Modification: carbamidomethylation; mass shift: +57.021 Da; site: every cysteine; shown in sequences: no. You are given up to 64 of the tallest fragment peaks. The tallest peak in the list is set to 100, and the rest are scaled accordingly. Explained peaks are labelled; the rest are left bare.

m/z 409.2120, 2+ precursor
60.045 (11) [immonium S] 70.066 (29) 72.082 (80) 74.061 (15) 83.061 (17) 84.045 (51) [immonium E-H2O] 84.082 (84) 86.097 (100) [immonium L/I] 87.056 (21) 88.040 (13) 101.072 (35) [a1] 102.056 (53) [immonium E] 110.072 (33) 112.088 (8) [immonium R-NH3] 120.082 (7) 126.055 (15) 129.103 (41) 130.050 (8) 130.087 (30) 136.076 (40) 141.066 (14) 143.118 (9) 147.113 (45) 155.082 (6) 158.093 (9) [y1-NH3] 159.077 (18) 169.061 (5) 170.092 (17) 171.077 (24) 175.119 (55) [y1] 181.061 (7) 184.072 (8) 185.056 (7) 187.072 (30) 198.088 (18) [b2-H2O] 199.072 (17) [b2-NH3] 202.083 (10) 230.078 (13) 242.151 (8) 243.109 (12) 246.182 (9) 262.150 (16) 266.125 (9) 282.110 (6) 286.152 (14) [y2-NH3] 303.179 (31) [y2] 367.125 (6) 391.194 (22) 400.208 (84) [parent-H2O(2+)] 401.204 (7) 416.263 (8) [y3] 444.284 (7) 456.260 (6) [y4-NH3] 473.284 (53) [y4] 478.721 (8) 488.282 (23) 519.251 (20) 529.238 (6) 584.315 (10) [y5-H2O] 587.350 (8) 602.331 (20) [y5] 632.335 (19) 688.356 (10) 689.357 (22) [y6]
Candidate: QSEGLQR 99%
Modified residues: none | Chemical formula: C32H56N12O13 | Calculated monoisotopic mass: 816.4090 Da | Mass error: +0.6 ppm | Intensity explained: 42% | Bond coverage: 6 of 6 | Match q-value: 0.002 | Neutral mass: 816.409 Da

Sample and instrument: Digestion enzyme: trypsin. Fragmented by HCD.